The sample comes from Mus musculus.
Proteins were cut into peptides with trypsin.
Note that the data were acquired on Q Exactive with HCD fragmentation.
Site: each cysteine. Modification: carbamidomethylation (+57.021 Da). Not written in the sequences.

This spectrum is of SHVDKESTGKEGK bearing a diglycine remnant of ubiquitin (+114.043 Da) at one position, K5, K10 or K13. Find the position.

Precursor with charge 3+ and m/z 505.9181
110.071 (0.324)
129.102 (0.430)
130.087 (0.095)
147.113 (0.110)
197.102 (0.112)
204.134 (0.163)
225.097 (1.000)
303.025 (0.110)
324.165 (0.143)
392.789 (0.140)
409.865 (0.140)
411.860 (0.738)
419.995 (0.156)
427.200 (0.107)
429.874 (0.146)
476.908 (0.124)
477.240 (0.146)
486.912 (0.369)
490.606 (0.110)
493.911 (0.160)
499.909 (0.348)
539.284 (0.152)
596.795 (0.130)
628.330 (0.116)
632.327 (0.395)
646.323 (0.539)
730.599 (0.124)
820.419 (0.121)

The modification is placed on K10, which gives SHVDKESTGK[GG]EGK. ion(s): y1 at 147.113 and y2 at 204.134 | fits: K10 | does not fit: K13. Judged by y5 at 632.327 and y7 at 820.419, the fit is to K10 and not to K5.

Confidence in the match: 98%
Ions assigned:
110.071 → Imm-H
129.102 → y1-H2O
130.087 → y1-NH3
147.113 → y1
197.102 → a2
204.134 → y2
225.097 → b2
324.165 → b3
476.908 → y12+++
477.240 → y12+++ 13C
499.909 → precursor-H2O+++
539.284 → y9++
596.795 → y10++
632.327 → y5
646.323 → y11++
820.419 → y7